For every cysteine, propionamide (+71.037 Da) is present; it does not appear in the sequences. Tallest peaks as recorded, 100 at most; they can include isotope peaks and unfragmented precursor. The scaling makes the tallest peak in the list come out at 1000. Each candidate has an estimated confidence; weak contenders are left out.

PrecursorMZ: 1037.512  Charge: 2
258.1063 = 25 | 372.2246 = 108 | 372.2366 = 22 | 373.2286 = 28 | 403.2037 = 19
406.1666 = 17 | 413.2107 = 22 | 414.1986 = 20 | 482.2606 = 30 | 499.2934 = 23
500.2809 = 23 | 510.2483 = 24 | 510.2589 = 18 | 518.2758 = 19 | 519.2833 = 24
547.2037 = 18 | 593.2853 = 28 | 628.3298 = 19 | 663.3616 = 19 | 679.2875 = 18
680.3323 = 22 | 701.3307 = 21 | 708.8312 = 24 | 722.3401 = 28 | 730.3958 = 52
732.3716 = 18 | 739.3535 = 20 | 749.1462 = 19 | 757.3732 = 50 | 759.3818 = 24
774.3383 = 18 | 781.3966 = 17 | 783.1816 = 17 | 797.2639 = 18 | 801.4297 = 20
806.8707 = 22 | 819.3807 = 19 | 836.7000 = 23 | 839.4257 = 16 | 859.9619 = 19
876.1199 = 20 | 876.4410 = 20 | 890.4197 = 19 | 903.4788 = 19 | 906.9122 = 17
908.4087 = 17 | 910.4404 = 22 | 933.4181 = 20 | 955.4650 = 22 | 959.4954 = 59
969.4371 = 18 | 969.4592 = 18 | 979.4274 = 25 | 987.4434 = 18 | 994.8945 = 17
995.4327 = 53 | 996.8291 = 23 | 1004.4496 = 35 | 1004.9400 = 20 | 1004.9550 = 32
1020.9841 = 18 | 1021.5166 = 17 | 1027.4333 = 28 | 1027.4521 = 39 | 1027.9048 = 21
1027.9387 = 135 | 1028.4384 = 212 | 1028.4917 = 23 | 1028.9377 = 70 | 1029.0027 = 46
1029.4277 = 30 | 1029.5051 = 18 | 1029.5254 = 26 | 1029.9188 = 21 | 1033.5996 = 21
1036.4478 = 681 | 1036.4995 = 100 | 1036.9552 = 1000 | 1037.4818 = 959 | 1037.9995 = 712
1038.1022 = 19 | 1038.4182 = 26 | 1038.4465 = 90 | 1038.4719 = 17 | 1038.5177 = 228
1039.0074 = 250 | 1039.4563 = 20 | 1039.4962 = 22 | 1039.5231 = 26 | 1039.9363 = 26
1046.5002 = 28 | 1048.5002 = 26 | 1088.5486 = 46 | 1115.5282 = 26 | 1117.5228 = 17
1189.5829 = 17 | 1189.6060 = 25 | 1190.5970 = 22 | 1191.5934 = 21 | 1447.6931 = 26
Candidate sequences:
* QLGEVTEQTEGTAACIPQK	firm, 99%
Mods: only the fixed ones
Share of listed intensity explained: 9%
Bond coverage: 8 of 18
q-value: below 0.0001
Source protein: Next to BRCA1 gene 1 protein (NBR1, Q14596)
Taxon: Homo sapiens
Observed mass: 2073.009 Da
Residues whose order the peaks leave open: Q1-T6, G11-T12, A14-I16, P17-K19
Fragment matches:
y3: 372.2246
y3 isotope: 373.2286
b5-NH3: 510.2589
b6: 628.3298
y6: 730.3958
b7-H2O: 739.3535
b7: 757.3732
y7: 801.4297
y9: 959.4954
b9-NH3: 969.4592
parent-H2O++: 1028.4917
parent-NH3++: 1029.0027
parent-NH3++ isotope: 1029.5051
y10: 1088.5486
b10: 1115.5282
y11: 1189.5829

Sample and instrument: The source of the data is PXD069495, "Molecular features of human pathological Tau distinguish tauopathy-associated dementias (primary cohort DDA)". This one is from Homo sapiens. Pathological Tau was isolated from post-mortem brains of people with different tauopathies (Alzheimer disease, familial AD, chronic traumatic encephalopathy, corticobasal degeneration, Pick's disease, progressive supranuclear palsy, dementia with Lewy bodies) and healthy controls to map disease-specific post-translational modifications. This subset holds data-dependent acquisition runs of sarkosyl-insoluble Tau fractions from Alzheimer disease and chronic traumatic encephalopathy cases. Sample conditions: material: cerebral cortex; clinical group: chronic traumatic encephalopathy; extract: sarkosyl-insoluble fraction. Cleavage enzyme: trypsin. What were the spectra measured on? timsTOF Pro.